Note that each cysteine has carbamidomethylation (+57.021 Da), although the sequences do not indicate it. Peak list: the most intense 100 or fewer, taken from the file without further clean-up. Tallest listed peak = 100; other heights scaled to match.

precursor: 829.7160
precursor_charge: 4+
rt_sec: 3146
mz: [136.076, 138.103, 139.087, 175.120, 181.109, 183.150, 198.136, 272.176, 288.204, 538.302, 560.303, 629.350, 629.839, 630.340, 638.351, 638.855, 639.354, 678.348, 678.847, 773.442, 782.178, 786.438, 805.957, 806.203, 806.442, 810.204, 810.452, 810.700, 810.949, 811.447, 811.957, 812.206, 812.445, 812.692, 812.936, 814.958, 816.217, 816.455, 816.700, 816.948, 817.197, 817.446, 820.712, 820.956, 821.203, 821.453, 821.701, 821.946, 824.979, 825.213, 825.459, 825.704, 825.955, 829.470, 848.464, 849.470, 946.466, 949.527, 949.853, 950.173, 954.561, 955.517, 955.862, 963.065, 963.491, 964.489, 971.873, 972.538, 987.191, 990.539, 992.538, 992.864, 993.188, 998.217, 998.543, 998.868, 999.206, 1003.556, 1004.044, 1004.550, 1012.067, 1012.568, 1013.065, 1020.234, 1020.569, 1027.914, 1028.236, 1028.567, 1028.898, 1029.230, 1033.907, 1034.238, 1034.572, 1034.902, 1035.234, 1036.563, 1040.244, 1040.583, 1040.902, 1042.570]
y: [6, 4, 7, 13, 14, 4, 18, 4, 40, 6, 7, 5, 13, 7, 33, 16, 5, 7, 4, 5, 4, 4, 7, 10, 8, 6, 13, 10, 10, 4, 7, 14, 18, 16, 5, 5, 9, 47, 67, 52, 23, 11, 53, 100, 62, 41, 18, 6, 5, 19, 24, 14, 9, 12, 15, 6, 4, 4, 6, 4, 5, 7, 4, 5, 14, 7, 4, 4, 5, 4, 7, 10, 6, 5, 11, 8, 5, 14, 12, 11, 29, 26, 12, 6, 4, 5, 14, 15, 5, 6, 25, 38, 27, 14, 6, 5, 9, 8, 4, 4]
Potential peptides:
- [+42.0106]-RWLVPGWRLGWILIHDRRDIFGNEIR, probability 90%
Mods: acetylation on the N-terminus | Elemental formula: C155H235N47O35 | Explained intensity: 23% | Protein match: Tyrosine aminotransferase (TAT, P17735) | Position in protein: 281-306 | Protein's organism: Homo sapiens
Fragment annotation:
175.12	y1
288.20	y2
848.46	y7
963.49	y8
560.30	y9^2
638.35	y10^2
946.47	y8-NH3
629.35	y10-H2O^2
629.84	y10-NH3^2
538.30	b8-H2O^2
1012.07	b16-H2O^2
825.21	prec-H2O^4
825.46	prec-NH3^4
630.34	y10-NH3^2 iso1
638.86	y10^2 iso1
639.35	y10^2 iso2
825.70	prec-NH3^4 iso1
825.96	prec-NH3^4 iso2
849.47	y7 iso1
964.49	y8 iso1
1012.57	b16-H2O^2 iso1
1013.07	b16-H2O^2 iso2

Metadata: Biological source: Homo sapiens. The protein sample was treated with trypsin for digestion. The data were collected using HCD fragmentation.